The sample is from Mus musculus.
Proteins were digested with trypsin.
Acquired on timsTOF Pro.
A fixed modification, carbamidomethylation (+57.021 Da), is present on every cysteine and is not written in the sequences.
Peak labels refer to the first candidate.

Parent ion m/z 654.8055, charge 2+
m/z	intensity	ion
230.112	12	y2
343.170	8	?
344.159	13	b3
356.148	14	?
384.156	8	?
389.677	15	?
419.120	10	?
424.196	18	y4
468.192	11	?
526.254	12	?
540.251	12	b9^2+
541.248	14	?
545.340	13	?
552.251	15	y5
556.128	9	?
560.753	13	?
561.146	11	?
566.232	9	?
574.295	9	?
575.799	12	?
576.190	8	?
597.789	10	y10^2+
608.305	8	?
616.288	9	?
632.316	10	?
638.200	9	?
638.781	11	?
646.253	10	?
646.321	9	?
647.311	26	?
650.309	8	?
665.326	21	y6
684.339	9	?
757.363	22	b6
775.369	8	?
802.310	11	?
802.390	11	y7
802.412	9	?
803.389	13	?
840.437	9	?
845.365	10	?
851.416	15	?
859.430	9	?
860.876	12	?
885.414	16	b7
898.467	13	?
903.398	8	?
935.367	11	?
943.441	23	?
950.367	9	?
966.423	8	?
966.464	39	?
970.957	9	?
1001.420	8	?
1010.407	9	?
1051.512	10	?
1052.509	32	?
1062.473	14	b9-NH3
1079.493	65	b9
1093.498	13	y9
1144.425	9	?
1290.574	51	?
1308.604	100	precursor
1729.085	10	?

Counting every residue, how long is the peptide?
A total of 11 residues.

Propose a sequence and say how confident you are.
{"NTQYHLQGHPN": "99%"}